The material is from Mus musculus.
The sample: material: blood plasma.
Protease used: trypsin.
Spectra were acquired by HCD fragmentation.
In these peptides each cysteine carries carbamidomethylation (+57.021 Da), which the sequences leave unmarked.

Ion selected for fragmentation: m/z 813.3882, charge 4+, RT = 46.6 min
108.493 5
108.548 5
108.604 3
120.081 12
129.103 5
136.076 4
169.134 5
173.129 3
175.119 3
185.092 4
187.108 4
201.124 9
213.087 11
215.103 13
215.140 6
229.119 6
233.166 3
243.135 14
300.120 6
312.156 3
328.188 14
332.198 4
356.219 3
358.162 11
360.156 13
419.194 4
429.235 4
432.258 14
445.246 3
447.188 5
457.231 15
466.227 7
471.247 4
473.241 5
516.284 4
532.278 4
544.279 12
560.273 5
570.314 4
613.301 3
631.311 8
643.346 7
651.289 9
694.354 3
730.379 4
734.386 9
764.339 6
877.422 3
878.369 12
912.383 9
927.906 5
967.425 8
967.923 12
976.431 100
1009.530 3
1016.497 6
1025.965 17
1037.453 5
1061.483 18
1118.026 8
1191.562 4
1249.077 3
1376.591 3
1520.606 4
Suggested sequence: VDLEISPDFLAVPVGGHENSHCICGN[Deamidated]ERK
Chance of being right: 0.98
Molecular formula: C138H216N40O47S2
Backbone bonds with an ion: 16 of 28
From protein: Pregnancy zone protein (Pzp, Q61838)
Organism: Mus musculus
Observed mass: 3249.524 Da
Order not shown by the fragments: V1-D2, S6-P7, G15-H21, C24-N26, E27-K29
Fragment assignments: y3 432.258, y6 764.339, y7 877.422, y8 1037.453, y15 2+ 878.369, y16 2+ 927.906, y17 2+ 976.431, y17 3+ 651.289, y18 2+ 1025.965, y19 2+ 1061.483, y20 2+ 1118.026, y21 2+ 1191.562, y22 2+ 1249.077, b2 215.103, b3 328.188, b4 457.231, b5 570.314, b9 1016.497, y1-H2O 129.103, y17-H2O 2+ 967.425, y17-NH3 2+ 967.923, a2 187.108, a4 429.235, internal IS-CO 173.129, internal SP 185.092, internal IS 201.124, internal PD 213.087, internal LE-CO 215.140, internal DL 229.119, internal LE 243.135, internal SPD 300.120, internal FLA 332.198, internal LEI 356.219, internal DLE 358.162, internal PDF 360.156, internal SPDF 447.188, internal DLEI 471.247, internal PDFL 473.241, internal PDFLA 544.279, internal PDFLAV 643.346, imm. F 120.081